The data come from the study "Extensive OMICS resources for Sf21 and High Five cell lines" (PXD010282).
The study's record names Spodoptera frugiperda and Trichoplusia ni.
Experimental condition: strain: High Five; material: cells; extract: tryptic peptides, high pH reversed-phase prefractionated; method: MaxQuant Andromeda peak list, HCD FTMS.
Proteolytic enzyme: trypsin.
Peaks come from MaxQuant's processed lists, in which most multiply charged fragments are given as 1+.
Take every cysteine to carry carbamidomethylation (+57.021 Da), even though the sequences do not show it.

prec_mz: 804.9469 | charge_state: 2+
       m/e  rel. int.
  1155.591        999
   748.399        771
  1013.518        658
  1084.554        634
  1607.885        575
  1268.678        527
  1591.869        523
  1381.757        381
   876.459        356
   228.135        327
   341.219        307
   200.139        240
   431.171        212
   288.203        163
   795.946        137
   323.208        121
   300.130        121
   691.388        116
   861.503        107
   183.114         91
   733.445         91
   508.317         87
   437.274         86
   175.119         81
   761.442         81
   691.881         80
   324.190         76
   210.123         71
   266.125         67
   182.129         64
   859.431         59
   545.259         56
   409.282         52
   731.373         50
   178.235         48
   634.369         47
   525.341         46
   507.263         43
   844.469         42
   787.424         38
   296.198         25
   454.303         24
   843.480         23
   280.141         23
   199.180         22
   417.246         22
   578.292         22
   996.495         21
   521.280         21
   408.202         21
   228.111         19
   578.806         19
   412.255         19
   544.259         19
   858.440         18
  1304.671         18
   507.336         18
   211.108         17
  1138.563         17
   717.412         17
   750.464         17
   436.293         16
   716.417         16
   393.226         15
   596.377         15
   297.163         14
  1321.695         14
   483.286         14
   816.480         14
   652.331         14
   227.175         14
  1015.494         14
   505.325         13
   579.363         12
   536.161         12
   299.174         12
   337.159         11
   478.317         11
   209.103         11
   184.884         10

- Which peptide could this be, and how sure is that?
  QVLIAAHQPAYELR
Confidence in the match: 0.99
Could also be: none close

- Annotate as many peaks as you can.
  * 175.12 = y(1)
* 199.18 = int LI-CO
* 200.14 = a(2)
* 209.10 = int AH
* 210.12 = b(2)-H2O
* 211.11 = b(2)-NH3
* 227.18 = int LI
* 228.14 = b(2)
* 266.13 = int HQ
* 280.14 = int AAH
* 288.20 = y(2)
* 323.21 = b(3)-H2O
* 324.19 = b(3)-NH3
* 341.22 = b(3)
* 393.23 = int IAAH
* 408.20 = int AAHQ
* 417.25 = y(3)
* 436.29 = b(4)-H2O
* 437.27 = b(4)-NH3
* 454.30 = b(4)
* 507.26 = y(8)²⁺
* 508.32 = b(5)-NH3
* 525.34 = b(5)
* 596.38 = b(6)
* 691.39 = y(12)²⁺
* 716.42 = b(7)-NH3
* 731.37 = y(6)-NH3
* 748.40 = y(6)
* 795.95 = precursor-H2O²⁺
* 843.48 = b(8)-H2O
* 844.47 = b(8)-NH3
* 858.44 = y(7)-H2O
* 859.43 = y(7)-NH3
* 861.50 = b(8)
* 876.46 = y(7)
* 996.50 = y(8)-NH3
* 1013.52 = y(8)
* 1084.55 = y(9)
* 1138.56 = y(10)-NH3
* 1155.59 = y(10)
* 1268.68 = y(11)
* 1304.67 = b(12)-NH3
* 1321.70 = b(12)
* 1381.76 = y(12)